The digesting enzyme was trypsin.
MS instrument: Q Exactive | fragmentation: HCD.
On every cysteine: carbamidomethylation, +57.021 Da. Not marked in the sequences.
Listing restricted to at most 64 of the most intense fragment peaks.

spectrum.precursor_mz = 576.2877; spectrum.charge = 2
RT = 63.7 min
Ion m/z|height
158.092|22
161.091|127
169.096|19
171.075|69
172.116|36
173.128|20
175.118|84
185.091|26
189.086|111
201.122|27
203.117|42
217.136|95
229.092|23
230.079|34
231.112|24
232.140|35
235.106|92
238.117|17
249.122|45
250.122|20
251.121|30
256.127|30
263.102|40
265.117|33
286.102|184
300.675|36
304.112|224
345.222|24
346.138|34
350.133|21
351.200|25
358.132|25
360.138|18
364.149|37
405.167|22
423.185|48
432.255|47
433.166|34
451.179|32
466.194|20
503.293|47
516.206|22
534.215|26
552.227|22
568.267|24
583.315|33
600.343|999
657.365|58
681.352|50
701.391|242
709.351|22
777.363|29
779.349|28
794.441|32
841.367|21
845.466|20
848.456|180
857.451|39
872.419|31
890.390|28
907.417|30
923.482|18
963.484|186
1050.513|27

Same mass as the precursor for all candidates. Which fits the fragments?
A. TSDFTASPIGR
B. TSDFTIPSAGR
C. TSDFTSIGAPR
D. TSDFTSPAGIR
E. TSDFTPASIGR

It is E, TSDFTPASIGR.

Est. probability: 0.99
Fragment assignments:
y1-NH3: 158.092
a2: 161.091
internal PA: 169.096
b2-H2O: 171.075
internal SI-CO: 173.128
y1: 175.118
b2: 189.086
internal SI: 201.122
internal FT-H2O: 231.112
y2: 232.140
internal DF-CO: 235.106
internal PAS-H2O: 238.117
internal FT: 249.122
internal PAS: 256.127
internal DF: 263.102
b3-H2O: 286.102
y6^2: 300.675
b3: 304.112
y3: 345.222
internal DFT-H2O: 346.138
internal SDF: 350.133
y7^2: 351.200
internal DFT: 364.149
a4: 423.185
y4: 432.255
b4-H2O: 433.166
b4: 451.179
y5: 503.293
b5-H2O: 534.215
b5: 552.227
y6-NH3: 583.315
y6: 600.343
y7: 701.391
y8: 848.456
y9: 963.484
y10: 1050.513